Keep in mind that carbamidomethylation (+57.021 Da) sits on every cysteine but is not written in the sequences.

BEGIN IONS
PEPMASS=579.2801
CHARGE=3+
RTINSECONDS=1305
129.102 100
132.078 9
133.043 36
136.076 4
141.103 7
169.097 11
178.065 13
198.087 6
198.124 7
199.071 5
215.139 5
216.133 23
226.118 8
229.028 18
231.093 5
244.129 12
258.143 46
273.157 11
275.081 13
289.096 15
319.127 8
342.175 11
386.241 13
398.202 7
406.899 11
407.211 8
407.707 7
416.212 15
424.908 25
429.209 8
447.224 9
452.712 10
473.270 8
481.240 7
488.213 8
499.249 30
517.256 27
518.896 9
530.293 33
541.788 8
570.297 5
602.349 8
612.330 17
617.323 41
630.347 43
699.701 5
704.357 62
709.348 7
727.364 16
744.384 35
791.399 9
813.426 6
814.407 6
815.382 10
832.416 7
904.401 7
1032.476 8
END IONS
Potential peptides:
1. KDTATLNCQSSGSKPAA (high, 99%)
Chemical formula: C69H118N22O28S | Theoretical neutral mass: 1734.8207 Da | Protein's organism: Homo sapiens | Measured neutral mass: 1734.818 Da | Stretches of unproven order: K1-D2, T3-A4, P15-A17
Fragment assignments:
y8	704.357
y3	258.143
b6	630.347
y7	617.323
Imm-C(cam)	133.043
b7	744.384
y6	530.293
b5-H2O	499.249
b5	517.256
a2	216.133
b6-H2O	612.330
b7-NH3	727.364
int. CQ	289.096
b4	416.212
int. NC	275.081
y4	386.241
b2	244.129
int. GSK	273.157
int. PA	169.097
b8++	452.712
y9-NH3	815.382
y5	473.270
b9	1032.476
y10-NH3++	488.213
b2-H2O	226.118
a6	602.349
y9	832.416
y9-H2O++	407.707
int. PA-CO	141.103
b4-H2O	398.202
y9-H2O	814.407
int. TL	215.139

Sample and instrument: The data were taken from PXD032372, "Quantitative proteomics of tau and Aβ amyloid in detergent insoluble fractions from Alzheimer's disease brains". The specimen is from Homo sapiens. Sample details: material: frontal cortex; clinical group: Alzheimer's disease. Digested with Lys-N. Recorded with HCD fragmentation (instrument: Orbitrap Eclipse).